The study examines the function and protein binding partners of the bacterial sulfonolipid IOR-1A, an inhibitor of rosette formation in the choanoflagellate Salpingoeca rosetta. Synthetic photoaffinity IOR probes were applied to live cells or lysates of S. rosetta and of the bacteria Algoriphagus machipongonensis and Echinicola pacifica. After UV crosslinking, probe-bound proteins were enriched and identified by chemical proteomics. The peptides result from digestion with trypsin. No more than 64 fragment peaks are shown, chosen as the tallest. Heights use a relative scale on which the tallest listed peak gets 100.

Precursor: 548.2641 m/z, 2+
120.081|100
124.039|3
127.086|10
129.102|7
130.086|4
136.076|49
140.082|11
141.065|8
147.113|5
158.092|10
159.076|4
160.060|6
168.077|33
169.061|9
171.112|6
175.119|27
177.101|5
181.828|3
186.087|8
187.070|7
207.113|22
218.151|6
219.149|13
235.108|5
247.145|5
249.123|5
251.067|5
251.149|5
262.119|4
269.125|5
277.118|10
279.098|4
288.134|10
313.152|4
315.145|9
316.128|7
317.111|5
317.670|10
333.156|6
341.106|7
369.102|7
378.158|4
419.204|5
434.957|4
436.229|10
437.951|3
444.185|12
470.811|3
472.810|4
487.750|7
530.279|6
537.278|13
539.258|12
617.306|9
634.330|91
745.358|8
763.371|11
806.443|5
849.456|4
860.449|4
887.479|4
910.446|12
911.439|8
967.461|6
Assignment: QGFEPTNFR - 0.99
Modified residues: none; Precursor error: -0.8 ppm; Intensity explained: 61%; Backbone bonds with an ion: 7 of 8; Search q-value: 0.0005; Neutral mass: 1094.514 Da
Assigned peaks: imm F at 120.081 | a2 at 158.092 | b2-H2O at 168.077 | b2-NH3 at 169.061 | y1 at 175.119 | b2 at 186.087 | int FE-CO at 249.123 | int NF at 262.119 | int FE at 277.118 | int PTN at 313.152 | b3-H2O at 315.145 | b3-NH3 at 316.128 | y5++ at 317.670 | b3 at 333.156 | y3-NH3 at 419.204 | y3 at 436.229 | b4-H2O at 444.185 | y4 at 537.278 | prec-H2O++ at 539.258 | y5-NH3 at 617.306 | y5 at 634.330 | y6-H2O at 745.358 | y6 at 763.371 | y7 at 910.446 | y8 at 967.461